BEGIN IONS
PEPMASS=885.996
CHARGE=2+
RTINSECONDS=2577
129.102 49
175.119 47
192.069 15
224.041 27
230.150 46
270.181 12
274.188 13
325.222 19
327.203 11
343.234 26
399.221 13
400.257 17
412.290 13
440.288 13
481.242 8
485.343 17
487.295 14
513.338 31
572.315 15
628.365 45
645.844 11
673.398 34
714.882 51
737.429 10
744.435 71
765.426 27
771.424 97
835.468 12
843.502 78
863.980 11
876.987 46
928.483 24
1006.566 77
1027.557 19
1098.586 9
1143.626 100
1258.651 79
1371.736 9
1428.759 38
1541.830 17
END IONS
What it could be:
- TKLGIDHYVASVNVVR, probability 99%
Mods: none; Elemental formula: C79H131N23O23; Calculated monoisotopic mass: 1769.9788 Da; Cleavages seen: 13 of 15; Protein's organism: Mus musculus
Fragment matches: 175.119: y1; 230.150: b2; 274.188: y2; 325.222: b3-18; 343.234: b3; 399.221: LGID internal; 400.257: b4; 412.290: KLGI internal; 485.343: a5; 487.295: y4; 513.338: b5; 572.315: y10^2+; 628.365: b6; 673.398: y6; 714.882: y13^2+; 737.429: a7; 744.435: y7; 765.426: b7; 771.424: y14^2+; 835.468: y15^2+; 843.502: y8; 876.987: precursor-18^2+; 928.483: b8; 1006.566: y9; 1027.557: b9; 1098.586: b10; 1143.626: y10; 1258.651: y11; 1371.736: y12; 1428.759: y13; 1541.830: y14

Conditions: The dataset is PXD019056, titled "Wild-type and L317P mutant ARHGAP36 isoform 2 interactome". Taxon: Mus musculus. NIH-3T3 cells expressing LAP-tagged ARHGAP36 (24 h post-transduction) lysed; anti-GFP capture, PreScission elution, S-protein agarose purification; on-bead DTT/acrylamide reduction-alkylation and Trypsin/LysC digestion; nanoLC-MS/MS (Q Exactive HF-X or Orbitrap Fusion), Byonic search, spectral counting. Experimental condition: strain: NIH-3T3; material: fibroblast cells; treatment: retroviral transduction of ARHGAP36-LAP; time: 24 hours after transduction; medium: DMEM with 10% calf serum; extract: LAP tandem affinity purification (anti-GFP and S-protein beads), on-bead digest. Enzymatic digestion was performed using trypsin.